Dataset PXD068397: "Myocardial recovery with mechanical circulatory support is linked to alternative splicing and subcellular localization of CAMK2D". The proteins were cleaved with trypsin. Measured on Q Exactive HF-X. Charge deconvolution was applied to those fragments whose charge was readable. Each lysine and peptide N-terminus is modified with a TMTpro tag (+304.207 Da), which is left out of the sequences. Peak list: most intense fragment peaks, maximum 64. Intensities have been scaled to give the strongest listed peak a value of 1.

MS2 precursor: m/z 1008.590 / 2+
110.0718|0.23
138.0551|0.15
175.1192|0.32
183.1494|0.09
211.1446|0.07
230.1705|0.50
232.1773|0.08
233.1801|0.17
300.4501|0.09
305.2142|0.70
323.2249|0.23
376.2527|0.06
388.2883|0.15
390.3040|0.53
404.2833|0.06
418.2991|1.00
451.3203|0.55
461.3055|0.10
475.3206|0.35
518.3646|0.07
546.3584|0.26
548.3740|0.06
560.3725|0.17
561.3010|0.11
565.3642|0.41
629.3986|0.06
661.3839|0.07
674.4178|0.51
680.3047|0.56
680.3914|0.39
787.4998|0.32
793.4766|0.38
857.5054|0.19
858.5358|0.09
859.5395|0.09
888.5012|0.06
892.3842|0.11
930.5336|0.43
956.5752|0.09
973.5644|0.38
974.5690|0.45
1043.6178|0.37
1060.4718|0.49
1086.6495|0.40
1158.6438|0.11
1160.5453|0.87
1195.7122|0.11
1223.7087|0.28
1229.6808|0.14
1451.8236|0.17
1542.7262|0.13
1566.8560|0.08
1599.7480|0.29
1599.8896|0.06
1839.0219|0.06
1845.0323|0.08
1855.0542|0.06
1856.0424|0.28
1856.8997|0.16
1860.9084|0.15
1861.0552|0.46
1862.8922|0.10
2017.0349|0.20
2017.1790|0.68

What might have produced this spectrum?
LGAQLADLHLDNK
How sure: very strong
Other candidates: none

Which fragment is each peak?
110.0718 [imm H], 305.2142 [whole tag], 390.3040 [a1], 418.2991 [b1], 451.3203 [y1], 475.3206 [b2], 518.3646 [a3], 546.3584 [b3], 565.3642 [y2], 674.4178 [b4], 680.3914 [y3], 787.4998 [b5], 793.4766 [y4], 858.5358 [b6], 859.5395 [b6 M+1], 930.5336 [y5], 973.5644 [b7], 974.5690 [b7 M+1], 1043.6178 [y6], 1086.6495 [b8], 1158.6438 [y7], 1195.7122 [a9], 1223.7087 [b9], 1229.6808 [y8], 1451.8236 [b11]

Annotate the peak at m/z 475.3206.
The m/z 475.3206 peak is b2, meaning the first 2 residues (LG), charge 1+.

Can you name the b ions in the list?
b1, b2, b3, b4, b5, b6, b7, b8, b9 and b11.